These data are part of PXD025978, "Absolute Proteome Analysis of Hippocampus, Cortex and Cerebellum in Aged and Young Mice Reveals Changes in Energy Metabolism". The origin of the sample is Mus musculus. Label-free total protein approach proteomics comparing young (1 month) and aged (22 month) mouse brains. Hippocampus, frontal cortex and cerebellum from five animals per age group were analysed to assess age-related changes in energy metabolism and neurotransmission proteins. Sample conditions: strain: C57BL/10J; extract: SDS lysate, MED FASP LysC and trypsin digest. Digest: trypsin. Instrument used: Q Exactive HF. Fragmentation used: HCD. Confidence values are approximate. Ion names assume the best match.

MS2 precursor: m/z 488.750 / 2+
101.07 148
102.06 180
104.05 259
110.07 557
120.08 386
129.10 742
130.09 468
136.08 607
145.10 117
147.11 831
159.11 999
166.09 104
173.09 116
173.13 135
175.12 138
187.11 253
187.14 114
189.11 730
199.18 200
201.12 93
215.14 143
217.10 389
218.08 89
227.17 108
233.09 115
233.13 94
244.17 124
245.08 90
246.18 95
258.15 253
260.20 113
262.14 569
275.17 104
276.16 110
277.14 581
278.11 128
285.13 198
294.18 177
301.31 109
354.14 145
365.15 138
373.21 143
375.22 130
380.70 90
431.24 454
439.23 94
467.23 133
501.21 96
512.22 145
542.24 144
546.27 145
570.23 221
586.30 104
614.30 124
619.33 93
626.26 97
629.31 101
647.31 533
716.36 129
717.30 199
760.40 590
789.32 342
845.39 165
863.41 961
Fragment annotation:
| m/z | ion |
|---|---|
| 147.11 | y1 +K |
| 294.18 | y2 +F |
| 647.31 | y5 +TDH |
| 760.40 | y6 +L |
| 380.70 | y6++ |
| 863.41 | y7 +C |
| 217.10 | b2 +IC |
| 431.24 | b4 +LT |
| 546.27 | b5 +D |
| 129.10 | y1-H2O |
| 130.09 | y1-NH3 |
| 629.31 | y5-H2O |
| 845.39 | y7-H2O |
| 189.11 | a2 |
| 187.14 | LT-CO internal |
| 215.14 | LT internal |
| 285.13 | HF internal |
| 354.14 | TDH internal |
| 467.23 | LTDH internal |
| 501.21 | TDHF internal |
| 110.07 | Imm-H |
| 120.08 | Imm-F |
Candidate: ICLTDHFK
P(correct): 99%
Modifications: none; Theoretical neutral mass: 975.4848 Da; Share of listed intensity explained: 50%; Bond coverage: 7 of 7; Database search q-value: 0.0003; Residues the ladder does not order: none